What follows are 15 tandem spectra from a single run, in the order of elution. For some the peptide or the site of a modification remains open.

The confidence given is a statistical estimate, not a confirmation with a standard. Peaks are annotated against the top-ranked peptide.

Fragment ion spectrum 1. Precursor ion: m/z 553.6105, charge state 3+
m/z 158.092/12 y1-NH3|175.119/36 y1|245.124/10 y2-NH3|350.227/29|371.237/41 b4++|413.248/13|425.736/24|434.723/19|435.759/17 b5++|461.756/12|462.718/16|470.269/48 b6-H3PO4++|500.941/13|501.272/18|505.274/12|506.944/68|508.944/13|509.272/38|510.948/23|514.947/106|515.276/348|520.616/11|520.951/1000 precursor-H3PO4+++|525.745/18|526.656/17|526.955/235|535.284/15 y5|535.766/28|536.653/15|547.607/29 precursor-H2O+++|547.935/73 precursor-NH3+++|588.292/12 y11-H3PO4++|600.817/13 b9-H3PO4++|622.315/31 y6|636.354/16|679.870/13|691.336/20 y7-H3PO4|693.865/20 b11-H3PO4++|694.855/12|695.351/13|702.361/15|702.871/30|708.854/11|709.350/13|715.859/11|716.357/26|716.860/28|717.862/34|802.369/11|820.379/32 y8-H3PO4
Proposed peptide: (+229.16)-RAQRES(+79.97)SSSVSR, 0.98
Precursor error: -0.2 ppm
Bonds covered: 5 of 11
Protein's organism: Mus musculus
Stretches of unproven order: R1-R4, S8-S11

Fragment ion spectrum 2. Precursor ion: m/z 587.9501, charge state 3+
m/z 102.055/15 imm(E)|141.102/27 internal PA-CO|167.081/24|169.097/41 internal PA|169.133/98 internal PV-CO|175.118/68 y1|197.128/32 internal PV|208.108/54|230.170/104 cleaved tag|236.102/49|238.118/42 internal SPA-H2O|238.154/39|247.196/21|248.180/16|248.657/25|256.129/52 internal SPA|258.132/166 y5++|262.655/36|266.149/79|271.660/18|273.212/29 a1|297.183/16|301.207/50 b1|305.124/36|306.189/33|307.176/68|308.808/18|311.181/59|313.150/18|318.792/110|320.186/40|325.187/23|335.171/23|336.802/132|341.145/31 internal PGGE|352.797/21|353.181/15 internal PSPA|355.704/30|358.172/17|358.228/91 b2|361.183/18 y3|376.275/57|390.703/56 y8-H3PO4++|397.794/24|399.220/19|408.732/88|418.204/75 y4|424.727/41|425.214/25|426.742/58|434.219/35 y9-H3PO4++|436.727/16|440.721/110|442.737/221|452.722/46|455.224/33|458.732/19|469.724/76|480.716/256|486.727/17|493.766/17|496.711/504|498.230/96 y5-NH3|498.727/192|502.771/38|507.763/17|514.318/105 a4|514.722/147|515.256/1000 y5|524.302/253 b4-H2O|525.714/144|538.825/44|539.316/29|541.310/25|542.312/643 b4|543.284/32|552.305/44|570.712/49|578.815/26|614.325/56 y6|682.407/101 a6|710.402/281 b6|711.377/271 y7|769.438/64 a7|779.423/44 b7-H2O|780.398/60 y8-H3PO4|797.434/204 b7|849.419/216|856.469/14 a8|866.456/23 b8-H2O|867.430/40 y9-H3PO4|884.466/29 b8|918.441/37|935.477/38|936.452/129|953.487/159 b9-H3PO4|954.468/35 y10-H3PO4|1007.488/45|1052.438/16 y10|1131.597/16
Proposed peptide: (+229.16)-AGPSPASSS(+79.97)PVPGGER, 0.99
Precursor error: -0.7 ppm
Bonds covered: 12 of 15
Protein's organism: Mus musculus
Stretches of unproven order: P3-S4, P5-A6, G14-E15

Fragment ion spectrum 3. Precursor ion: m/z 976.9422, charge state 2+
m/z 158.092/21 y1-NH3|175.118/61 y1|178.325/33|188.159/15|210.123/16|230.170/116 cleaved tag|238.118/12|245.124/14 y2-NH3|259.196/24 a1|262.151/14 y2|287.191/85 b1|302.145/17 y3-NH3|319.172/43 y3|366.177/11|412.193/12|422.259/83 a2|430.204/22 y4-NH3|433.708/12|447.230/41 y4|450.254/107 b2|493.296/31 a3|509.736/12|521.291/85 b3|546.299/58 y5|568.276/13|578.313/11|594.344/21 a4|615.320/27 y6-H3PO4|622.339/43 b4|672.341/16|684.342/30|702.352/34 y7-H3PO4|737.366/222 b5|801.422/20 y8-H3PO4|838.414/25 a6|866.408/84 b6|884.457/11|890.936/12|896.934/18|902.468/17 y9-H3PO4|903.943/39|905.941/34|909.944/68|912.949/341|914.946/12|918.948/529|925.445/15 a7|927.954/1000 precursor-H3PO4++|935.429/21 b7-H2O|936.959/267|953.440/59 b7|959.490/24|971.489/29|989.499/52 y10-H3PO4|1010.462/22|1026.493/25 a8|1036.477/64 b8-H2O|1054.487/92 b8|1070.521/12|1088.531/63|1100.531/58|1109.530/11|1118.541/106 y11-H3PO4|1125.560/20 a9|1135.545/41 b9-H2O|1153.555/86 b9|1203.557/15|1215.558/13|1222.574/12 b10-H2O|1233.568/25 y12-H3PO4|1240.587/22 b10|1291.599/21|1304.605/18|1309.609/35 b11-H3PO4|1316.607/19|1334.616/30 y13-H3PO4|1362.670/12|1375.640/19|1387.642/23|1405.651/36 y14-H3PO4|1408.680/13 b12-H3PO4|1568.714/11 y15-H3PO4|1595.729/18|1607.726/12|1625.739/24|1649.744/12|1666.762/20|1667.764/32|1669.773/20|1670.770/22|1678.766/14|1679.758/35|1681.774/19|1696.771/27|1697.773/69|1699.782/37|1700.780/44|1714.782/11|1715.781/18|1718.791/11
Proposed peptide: (+229.16)-GYATDESTVSS(+79.97)VQGSR, 0.95
Precursor error: -1.5 ppm
Bonds covered: 15 of 15
Protein's organism: Mus musculus
Stretches of unproven order: none

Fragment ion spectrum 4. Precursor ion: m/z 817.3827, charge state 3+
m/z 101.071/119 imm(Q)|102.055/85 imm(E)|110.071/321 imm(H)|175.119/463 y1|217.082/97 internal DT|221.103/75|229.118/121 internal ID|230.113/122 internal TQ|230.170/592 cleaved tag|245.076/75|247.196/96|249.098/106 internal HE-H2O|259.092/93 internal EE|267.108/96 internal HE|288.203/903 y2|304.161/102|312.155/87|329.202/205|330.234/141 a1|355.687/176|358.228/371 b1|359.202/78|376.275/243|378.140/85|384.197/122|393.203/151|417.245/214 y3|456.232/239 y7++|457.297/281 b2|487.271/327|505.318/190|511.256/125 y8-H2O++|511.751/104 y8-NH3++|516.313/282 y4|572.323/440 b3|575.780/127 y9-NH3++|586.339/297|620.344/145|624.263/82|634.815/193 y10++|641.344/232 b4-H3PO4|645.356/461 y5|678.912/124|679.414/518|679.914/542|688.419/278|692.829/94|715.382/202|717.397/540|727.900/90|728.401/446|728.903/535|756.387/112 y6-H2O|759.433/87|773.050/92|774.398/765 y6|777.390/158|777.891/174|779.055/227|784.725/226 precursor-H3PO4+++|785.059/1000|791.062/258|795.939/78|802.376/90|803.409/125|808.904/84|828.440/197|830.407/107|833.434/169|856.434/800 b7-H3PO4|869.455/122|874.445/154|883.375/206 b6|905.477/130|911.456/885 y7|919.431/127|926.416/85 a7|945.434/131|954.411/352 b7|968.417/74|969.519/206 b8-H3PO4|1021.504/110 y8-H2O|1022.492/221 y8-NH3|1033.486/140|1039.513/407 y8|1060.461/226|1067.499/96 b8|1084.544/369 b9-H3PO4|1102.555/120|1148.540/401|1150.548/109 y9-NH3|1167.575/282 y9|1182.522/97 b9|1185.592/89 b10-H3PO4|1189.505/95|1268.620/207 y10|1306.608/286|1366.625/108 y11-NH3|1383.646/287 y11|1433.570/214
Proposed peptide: (+229.16)-QVDS(+79.97)SGAIDTQQHEEVELR, 0.85 / (+229.16)-QVDSS(+79.97)GAIDTQQHEEVELR, 0.15
Precursor error: -2.5 ppm
Bonds covered: 16 of 18
Protein's organism: Mus musculus
Stretches of unproven order: S4-G6

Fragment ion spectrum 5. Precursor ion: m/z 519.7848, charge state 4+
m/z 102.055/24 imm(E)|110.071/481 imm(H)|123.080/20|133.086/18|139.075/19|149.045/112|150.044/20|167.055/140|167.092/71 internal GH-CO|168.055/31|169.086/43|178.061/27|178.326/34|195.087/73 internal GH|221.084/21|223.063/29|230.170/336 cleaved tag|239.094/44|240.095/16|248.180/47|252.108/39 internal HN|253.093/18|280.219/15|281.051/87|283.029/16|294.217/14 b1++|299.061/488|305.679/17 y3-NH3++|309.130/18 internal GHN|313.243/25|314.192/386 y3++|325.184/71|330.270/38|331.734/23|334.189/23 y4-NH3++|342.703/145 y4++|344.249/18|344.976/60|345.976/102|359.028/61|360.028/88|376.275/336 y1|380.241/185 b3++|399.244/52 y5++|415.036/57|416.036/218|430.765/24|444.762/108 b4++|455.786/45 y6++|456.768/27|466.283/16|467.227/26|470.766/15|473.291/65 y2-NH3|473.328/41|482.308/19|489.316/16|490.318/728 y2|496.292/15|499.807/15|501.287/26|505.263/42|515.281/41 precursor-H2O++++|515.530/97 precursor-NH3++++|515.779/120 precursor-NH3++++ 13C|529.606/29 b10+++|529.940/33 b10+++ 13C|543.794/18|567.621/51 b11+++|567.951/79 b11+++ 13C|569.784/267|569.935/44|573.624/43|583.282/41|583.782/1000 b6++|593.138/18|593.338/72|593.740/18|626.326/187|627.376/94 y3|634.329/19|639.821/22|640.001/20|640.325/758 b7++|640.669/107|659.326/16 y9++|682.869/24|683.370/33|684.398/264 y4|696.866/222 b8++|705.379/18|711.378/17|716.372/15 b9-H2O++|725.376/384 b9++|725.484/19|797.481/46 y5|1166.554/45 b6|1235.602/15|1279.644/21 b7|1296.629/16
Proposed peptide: (+229.16)-K(+229.16)GDEC(+45.99)ELLGHNK(+229.16), 0.99
Precursor error: -0.5 ppm
Bonds covered: 9 of 11
Protein's organism: Mus musculus
Stretches of unproven order: G2-D3, C5-E6

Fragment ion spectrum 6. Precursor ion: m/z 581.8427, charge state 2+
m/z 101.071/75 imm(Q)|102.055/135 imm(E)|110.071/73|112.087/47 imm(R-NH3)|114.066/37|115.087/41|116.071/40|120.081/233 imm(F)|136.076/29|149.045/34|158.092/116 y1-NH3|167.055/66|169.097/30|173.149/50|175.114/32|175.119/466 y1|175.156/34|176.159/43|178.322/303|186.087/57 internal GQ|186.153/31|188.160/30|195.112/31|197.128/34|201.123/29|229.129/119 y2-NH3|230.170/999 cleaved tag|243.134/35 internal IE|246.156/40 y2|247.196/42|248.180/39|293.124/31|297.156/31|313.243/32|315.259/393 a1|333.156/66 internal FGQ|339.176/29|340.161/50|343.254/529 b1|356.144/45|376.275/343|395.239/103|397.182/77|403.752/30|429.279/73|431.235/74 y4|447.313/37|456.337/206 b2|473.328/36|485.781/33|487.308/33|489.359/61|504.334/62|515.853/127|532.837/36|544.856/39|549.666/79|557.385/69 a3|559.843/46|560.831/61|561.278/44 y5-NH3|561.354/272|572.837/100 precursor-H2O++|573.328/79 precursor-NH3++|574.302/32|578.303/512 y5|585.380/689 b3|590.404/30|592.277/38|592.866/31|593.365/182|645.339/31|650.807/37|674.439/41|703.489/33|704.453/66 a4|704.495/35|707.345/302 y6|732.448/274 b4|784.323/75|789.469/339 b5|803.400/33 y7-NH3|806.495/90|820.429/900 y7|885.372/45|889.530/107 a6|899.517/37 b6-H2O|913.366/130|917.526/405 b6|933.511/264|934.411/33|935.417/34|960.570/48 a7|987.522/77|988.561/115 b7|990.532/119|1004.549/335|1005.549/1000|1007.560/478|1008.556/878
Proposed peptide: (+229.16)-IIEFGQAR, 0.99
Precursor error: -0.0 ppm
Bonds covered: 7 of 7
Protein's organism: Mus musculus
Stretches of unproven order: none

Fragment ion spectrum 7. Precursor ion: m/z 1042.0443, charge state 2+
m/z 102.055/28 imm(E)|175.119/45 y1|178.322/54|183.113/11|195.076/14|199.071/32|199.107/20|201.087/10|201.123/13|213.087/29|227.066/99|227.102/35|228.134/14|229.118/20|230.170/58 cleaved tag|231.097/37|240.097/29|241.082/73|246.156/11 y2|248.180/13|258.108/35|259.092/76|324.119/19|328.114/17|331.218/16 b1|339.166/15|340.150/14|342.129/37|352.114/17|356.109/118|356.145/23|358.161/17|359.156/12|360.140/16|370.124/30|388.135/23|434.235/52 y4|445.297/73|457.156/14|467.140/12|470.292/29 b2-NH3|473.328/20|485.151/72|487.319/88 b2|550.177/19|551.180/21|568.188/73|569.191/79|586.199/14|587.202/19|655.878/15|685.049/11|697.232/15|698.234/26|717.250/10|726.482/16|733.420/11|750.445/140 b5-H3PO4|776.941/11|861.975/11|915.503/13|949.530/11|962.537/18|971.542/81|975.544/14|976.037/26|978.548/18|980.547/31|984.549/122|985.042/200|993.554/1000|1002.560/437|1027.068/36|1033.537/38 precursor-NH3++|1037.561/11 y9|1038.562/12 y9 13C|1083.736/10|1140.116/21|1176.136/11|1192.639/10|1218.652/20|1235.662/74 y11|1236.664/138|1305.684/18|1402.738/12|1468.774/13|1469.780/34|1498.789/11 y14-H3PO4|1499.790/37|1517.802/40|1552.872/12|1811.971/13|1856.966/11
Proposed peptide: (+229.16)-TRPPS(+79.97)PTFITIESTAR, 0.90
Precursor error: +1.3 ppm
Bonds covered: 7 of 15
Protein's organism: Mus musculus
Stretches of unproven order: P3-S5, P6-T7, F8-E12, S13-T14

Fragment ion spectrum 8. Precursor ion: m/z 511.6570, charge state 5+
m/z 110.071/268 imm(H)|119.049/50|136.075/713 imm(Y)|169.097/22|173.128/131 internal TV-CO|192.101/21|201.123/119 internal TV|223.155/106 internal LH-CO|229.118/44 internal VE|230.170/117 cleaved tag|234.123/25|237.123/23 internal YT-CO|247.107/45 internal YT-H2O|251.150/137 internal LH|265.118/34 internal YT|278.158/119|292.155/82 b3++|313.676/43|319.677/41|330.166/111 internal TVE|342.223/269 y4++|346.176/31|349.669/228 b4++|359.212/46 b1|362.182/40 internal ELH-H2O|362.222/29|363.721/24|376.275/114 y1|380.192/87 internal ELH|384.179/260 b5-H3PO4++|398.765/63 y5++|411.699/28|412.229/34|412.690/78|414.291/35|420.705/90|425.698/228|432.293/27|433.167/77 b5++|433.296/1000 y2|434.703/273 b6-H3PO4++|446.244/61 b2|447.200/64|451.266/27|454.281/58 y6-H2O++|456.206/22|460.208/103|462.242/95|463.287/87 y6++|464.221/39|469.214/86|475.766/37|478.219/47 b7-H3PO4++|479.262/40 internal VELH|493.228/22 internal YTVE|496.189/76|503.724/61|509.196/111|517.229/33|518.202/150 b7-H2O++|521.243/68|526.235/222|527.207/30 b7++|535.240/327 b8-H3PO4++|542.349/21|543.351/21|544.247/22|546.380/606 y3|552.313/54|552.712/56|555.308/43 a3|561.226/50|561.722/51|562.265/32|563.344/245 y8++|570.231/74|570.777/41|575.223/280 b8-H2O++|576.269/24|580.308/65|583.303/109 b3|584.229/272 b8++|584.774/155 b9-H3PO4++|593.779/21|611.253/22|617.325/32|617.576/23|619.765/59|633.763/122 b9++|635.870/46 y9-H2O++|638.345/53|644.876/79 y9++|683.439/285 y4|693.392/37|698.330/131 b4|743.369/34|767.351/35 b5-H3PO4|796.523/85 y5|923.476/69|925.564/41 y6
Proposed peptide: (+229.16)-ESHDS(+79.97)TSNVYTVELHIGK(+229.16), 0.95
Precursor error: -1.2 ppm
Bonds covered: 15 of 17
Protein's organism: Mus musculus
Stretches of unproven order: T6-S7, T11-V12

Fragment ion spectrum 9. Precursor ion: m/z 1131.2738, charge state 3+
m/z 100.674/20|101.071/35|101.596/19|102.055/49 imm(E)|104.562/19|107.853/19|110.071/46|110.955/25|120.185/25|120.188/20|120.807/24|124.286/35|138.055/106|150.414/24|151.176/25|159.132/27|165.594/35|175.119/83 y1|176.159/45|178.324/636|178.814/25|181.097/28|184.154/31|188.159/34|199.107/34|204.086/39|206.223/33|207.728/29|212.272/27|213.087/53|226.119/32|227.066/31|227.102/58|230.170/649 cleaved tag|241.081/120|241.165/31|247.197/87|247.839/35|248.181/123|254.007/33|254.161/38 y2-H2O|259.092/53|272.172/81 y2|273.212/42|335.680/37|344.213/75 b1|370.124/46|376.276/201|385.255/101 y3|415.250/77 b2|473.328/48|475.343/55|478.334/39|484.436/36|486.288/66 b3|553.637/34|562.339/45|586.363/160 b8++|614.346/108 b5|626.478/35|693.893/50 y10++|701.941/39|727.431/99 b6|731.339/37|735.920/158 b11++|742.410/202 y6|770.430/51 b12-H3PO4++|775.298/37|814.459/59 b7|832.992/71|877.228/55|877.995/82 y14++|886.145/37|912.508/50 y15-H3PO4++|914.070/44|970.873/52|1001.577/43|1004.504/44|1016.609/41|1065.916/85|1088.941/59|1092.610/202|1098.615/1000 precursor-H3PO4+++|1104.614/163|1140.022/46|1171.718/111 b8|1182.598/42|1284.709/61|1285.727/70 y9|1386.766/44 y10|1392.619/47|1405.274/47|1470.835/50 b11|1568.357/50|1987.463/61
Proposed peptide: (+229.16)-NAAGAISK(+229.16)PSDS(+79.97)TGPITAK(+229.16)DEVELPR, 0.98
Precursor error: -0.3 ppm
Bonds covered: 15 of 25
Protein's organism: Mus musculus
Stretches of unproven order: G4-A5, P9-D11, T13-I16, A18-D20, E21-E23

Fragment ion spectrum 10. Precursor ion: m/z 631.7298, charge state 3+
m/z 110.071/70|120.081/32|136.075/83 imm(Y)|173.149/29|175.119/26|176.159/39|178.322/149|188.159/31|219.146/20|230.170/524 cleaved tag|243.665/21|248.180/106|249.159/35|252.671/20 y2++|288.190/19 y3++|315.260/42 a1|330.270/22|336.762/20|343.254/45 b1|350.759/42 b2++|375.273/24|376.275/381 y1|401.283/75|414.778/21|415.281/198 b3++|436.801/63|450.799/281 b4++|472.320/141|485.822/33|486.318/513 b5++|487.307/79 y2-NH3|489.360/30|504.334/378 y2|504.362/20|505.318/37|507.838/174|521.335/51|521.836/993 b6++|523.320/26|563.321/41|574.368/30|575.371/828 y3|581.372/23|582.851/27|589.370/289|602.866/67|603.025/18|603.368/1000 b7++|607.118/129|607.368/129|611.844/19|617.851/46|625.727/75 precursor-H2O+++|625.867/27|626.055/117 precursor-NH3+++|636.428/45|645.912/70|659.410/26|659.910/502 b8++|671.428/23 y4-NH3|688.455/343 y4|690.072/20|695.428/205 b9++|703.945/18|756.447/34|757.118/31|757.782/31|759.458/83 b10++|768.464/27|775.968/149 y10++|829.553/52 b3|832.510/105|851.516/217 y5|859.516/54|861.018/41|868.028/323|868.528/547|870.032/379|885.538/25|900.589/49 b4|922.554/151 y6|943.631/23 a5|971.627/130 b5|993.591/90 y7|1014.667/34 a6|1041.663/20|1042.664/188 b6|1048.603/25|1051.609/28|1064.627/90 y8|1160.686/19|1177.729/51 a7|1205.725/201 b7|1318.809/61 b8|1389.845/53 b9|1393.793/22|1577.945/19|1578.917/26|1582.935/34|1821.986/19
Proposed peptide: (+229.16)-IK(+229.16)EAAAYIAQK(+229.16), 0.99
Precursor error: -1.5 ppm
Bonds covered: 10 of 10
Protein's organism: Mus musculus
Stretches of unproven order: none

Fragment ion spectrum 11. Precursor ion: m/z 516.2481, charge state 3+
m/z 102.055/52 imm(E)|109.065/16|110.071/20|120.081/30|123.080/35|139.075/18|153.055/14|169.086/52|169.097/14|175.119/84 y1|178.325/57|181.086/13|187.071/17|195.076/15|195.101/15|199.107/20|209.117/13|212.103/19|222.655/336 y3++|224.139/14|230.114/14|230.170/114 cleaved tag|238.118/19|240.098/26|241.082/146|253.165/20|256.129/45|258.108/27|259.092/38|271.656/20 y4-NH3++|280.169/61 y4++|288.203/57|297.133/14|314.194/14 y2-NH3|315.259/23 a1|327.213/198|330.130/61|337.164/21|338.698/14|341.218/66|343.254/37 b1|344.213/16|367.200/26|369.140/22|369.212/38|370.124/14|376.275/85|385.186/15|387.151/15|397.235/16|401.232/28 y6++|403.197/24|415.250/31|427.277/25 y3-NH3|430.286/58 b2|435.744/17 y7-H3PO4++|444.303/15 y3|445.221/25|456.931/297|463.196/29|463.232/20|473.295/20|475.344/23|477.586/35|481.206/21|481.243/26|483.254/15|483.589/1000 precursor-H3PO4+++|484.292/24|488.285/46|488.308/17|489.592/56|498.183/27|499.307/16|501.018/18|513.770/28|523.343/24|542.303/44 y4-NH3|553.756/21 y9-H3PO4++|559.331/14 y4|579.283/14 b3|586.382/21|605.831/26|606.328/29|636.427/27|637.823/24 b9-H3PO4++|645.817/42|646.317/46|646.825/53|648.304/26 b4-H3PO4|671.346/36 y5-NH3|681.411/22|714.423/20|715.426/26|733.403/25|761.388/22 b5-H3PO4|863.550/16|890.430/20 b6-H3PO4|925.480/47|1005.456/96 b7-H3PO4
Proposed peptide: (+229.16)-LSC(+45.99)S(+79.97)LEDLRR, 0.99
Precursor error: -1.5 ppm
Bonds covered: 7 of 9
Protein's organism: Mus musculus
Stretches of unproven order: L5-E6, L8-R9

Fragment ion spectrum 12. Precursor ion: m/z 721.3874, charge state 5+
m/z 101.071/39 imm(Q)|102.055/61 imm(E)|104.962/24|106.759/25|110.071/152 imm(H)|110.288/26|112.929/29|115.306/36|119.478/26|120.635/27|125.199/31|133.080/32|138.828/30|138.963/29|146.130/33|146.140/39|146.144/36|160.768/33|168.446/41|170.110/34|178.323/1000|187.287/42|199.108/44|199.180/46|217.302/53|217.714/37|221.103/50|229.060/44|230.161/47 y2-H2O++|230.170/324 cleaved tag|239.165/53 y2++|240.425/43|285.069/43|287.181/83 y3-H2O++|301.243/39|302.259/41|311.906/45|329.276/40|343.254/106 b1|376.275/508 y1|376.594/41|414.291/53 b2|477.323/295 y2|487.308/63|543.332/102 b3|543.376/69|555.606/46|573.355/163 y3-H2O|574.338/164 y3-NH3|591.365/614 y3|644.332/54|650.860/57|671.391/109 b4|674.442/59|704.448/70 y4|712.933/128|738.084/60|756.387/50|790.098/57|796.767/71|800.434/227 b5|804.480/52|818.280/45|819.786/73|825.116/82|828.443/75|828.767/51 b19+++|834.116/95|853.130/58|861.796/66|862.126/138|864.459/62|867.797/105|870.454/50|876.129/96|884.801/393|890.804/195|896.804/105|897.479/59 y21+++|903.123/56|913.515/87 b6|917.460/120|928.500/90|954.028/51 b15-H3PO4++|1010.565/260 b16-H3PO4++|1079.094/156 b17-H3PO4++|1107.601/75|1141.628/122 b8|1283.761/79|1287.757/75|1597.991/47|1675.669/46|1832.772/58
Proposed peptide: (+229.16)-IAEQELLDAS(+79.97)ERVQLLHTQNTSLINTK(+229.16), 0.99
Precursor error: -3.2 ppm
Bonds covered: 12 of 26
Stretches of unproven order: L7-D8, A9-Q19, N20-L23

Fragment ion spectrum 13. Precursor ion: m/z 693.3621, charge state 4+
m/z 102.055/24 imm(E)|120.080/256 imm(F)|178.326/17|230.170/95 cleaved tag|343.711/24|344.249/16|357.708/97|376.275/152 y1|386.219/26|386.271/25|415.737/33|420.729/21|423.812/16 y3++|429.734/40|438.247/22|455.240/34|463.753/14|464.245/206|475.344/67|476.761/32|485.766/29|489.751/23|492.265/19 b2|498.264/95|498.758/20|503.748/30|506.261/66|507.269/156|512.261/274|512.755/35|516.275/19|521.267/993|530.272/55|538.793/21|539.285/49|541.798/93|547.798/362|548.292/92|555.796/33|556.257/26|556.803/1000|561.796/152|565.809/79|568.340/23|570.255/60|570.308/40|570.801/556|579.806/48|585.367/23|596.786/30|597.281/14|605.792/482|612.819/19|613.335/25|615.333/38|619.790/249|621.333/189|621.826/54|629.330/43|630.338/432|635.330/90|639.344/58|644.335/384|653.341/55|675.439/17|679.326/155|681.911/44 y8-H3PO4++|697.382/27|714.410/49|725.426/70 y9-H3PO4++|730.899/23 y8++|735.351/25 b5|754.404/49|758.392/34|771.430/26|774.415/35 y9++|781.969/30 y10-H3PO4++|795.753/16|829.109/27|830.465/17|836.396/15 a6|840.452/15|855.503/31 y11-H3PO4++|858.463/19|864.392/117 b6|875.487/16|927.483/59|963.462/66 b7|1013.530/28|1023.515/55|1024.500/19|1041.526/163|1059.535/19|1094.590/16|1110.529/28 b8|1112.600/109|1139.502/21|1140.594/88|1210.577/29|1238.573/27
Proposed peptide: (+229.16)-FDGGEEVFLSGEFNS(+79.97)LK(+229.16)K(+229.16), 0.90
Precursor error: -1.5 ppm
Bonds covered: 9 of 17
Protein's organism: Mus musculus
Stretches of unproven order: F1-D2, G3-E5, G11-S15, L16-K17

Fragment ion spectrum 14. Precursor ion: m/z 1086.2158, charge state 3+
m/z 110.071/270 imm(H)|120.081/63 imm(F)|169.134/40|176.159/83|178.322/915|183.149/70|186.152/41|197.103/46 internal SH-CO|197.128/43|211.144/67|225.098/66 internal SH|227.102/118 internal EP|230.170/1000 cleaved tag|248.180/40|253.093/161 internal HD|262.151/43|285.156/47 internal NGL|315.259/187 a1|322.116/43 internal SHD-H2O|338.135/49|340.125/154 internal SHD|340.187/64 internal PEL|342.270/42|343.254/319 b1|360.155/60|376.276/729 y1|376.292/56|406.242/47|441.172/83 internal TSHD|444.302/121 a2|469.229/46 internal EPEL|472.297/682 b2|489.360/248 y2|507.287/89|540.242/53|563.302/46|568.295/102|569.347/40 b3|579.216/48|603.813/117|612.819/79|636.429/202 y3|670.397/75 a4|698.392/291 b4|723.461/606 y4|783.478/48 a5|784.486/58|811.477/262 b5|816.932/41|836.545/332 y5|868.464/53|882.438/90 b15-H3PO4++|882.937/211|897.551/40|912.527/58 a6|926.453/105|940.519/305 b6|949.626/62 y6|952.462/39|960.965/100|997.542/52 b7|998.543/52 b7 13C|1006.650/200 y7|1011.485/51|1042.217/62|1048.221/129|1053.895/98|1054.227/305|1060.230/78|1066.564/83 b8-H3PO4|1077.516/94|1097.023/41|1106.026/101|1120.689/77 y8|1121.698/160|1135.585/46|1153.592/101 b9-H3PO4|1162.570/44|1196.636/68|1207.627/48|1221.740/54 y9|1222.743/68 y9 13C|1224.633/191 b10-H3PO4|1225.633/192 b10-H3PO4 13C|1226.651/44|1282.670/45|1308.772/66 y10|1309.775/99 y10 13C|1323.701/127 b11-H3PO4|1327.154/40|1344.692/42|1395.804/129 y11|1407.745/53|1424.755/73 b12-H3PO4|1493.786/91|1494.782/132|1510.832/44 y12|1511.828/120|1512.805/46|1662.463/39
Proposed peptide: (+229.16)-IEPELEGS(+79.97)SAVTSHDSSTNGLISFIK(+229.16), 0.55 / (+229.16)-IEPELEGSS(+79.97)AVTSHDSSTNGLISFIK(+229.16), 0.40
Protein's organism: Mus musculus

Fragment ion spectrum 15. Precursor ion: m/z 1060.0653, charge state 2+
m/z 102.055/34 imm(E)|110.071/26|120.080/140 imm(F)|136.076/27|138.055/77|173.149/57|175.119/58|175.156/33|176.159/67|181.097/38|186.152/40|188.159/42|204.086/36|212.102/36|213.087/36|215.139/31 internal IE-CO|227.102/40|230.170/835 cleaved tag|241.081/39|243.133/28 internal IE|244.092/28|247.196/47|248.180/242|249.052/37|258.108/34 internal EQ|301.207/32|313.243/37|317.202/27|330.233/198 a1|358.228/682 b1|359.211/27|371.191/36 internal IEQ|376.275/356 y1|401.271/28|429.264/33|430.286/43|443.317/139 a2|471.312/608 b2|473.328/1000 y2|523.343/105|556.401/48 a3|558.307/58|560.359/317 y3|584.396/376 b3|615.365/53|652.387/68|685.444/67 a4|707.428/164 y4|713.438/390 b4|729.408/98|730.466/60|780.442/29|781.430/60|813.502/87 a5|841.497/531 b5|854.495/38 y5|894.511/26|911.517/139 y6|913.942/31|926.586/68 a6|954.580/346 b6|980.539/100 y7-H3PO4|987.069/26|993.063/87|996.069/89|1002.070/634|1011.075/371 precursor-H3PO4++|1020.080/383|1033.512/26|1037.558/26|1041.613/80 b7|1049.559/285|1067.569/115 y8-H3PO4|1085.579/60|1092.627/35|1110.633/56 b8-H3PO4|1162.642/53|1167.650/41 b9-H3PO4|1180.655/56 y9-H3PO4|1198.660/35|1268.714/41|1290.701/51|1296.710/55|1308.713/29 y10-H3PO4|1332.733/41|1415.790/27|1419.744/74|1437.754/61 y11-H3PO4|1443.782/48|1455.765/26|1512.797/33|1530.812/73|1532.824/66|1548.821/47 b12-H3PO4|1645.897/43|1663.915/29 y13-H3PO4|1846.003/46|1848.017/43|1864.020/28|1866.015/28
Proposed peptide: (+229.16)-QIIEQLSS(+79.97)GFFSPK(+229.16), 0.98
Precursor error: -0.4 ppm
Bonds covered: 13 of 13
Stretches of unproven order: none

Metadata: Taxon: Mus musculus. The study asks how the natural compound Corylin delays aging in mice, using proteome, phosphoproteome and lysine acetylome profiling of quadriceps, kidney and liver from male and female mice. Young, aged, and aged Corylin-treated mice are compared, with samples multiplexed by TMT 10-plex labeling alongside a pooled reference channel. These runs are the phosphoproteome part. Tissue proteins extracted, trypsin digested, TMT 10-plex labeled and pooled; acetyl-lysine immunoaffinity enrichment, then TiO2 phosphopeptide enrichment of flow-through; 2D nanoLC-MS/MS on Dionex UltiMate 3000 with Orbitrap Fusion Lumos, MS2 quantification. The sample: strain: C57BL/6J; material: quadriceps muscle; extract: TiO2 phosphopeptide enrichment (acetyl-lysine flow-through); sex: female; mixed groups: young, aged, aged + Corylin, pooled reference. The digestion used trypsin. Instrument used: Orbitrap Fusion Lumos.